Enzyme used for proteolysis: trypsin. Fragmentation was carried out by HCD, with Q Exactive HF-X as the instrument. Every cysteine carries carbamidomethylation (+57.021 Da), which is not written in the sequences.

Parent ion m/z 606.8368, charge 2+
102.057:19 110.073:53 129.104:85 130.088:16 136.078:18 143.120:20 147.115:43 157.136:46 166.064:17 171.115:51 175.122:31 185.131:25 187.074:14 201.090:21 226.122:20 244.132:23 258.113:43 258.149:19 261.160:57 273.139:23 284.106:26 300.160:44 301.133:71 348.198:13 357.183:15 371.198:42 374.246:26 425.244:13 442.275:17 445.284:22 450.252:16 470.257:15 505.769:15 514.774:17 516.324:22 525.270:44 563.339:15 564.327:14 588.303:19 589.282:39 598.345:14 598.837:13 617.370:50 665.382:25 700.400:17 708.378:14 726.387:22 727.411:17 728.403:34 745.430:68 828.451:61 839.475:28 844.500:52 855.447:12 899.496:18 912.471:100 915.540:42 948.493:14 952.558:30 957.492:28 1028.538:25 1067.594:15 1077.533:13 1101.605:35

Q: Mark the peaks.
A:
y1+ 175.122
y5+ 563.339
y6+ 700.400
y9+ 899.496
y9++ 450.252
y10+ 1028.538
y10++ 514.774
b2+ 185.131
y10-H2O++ 505.769
a2+ 157.136
imm. E 102.057
imm. H 110.073

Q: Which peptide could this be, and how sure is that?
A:
* AIEAGAHAFAVR 99%
Another precursor seems to contribute: SGLEYTFNKR, charge 2, m/z 607.82; its peaks: b3+ 258.149, y5+ 665.382, y6+ 828.451, y7+ 957.492